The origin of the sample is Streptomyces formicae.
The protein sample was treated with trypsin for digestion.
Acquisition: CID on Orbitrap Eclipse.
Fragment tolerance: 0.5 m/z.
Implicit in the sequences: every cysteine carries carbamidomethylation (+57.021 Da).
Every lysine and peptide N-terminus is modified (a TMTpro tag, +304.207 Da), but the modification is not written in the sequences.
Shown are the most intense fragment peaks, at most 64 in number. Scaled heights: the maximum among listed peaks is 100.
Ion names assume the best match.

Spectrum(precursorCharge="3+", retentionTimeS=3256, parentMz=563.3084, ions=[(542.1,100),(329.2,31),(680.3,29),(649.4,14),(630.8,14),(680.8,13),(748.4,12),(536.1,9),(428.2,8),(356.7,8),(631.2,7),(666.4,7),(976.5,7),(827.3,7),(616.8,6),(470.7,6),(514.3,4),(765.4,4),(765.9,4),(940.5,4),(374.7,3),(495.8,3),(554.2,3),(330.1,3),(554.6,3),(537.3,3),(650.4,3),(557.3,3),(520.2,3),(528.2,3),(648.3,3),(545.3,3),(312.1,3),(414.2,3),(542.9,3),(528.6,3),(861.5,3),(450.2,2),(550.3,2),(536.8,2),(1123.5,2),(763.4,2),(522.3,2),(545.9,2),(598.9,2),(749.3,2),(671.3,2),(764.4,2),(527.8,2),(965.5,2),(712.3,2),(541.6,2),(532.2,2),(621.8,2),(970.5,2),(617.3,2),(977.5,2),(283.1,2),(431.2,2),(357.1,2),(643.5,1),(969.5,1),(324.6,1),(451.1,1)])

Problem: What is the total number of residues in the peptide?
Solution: 13 residues long.

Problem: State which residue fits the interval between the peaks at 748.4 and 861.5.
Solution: A gap of 113.1 fits leucine or isoleucine (L/I), residue mass 113.1.

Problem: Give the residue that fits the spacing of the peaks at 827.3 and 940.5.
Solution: They sit 113.2 apart, and that matches leucine or isoleucine (L/I) (residue mass 113.1).

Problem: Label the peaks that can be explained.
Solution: 329.2 -> y3 +PGR, 428.2 -> y4 +V, 712.3 -> y6 +M[Oxidation]H, 356.7 -> y6(2+), 827.3 -> y7 +D, 414.2 -> y7(2+), 940.5 -> y8 +L, 470.7 -> y8(2+), 550.3 -> b3 +TGS, 649.4 -> b4 +V, 748.4 -> b5 +V, 861.5 -> b6 +L, 976.5 -> b7 +D, 1123.5 -> b8 +M[Oxidation], 630.8 -> b9(2+) +H, 680.3 -> b10(2+) +V, 522.3 -> a3, 650.4 -> b4 iso1, 749.3 -> b5 iso1, 977.5 -> b7 iso1

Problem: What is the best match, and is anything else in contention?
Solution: TGSVVLDM[Oxidation]HVPGR (confidence 99%)

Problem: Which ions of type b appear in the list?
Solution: b3, b4, b5, b6, b7, b8, b9 and b10.

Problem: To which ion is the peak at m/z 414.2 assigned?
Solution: At m/z 414.2: y7(2+), corresponding to the last 7 residues (DMHVPGR), charge 2+.

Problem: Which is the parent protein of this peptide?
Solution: cAMP-binding proteins-catabolite gene activator and regulatory subunit of cAMP-dependent protein kinase (KY5_7547, A0A291QM98), residues 49 to 61.